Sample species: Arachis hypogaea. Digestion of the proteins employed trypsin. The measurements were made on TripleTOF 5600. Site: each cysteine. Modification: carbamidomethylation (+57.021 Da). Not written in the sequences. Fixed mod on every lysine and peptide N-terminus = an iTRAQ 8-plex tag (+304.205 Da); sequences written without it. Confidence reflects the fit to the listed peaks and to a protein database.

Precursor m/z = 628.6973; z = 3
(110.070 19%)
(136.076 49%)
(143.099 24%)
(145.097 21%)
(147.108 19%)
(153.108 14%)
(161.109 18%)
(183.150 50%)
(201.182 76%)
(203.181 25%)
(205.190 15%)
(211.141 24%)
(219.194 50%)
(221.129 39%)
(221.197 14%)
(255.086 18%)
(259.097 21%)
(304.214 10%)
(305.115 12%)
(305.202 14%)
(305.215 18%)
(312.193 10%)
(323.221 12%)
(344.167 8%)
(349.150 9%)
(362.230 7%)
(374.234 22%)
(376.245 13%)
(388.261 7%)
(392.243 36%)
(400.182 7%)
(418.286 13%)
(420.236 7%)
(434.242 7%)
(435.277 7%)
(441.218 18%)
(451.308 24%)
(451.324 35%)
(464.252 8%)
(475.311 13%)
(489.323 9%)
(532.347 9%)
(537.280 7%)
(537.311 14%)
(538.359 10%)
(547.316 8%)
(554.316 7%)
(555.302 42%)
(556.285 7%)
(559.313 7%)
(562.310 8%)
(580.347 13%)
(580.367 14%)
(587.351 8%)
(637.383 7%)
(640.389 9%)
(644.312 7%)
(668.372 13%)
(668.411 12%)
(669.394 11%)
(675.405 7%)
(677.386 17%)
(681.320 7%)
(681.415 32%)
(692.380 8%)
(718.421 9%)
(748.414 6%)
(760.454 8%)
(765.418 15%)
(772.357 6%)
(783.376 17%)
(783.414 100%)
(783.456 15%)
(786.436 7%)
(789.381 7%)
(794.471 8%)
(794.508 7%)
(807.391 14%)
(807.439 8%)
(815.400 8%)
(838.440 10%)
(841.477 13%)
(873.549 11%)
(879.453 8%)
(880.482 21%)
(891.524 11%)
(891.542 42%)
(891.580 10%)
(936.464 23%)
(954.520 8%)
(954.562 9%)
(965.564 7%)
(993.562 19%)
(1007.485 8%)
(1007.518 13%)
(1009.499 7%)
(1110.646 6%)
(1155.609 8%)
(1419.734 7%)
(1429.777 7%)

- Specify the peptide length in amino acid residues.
  11 amino acid residues.

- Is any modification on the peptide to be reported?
  None to report.

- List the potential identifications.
  SYLDPIPLTEK
Assignment confidence: 99%

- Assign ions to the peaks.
  b4 = 783.414, imm Y = 136.076, b2 = 555.302, y5 = 891.542, b1 = 392.243, y1 = 451.324, y3 = 681.415, b5 = 880.482, b6 = 993.562, whole tag = 305.215, b4-H2O = 765.418, y2 = 580.367, b2-H2O = 537.311, b3 = 668.411, y5-H2O = 873.549, int(PLT) = 312.193, a3 = 640.389, y4 = 794.508, a6 = 965.564

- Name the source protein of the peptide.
  Methyltransferase (Ahy_B03g067489, A0A445A794), residues 73 to 83.

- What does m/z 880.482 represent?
  m/z 880.482 is labelled b5, which refers to the first 5 residues (SYLDP), charge 1+.

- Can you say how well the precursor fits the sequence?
  Computed m/z 628.7028, giving -8.7 ppm error.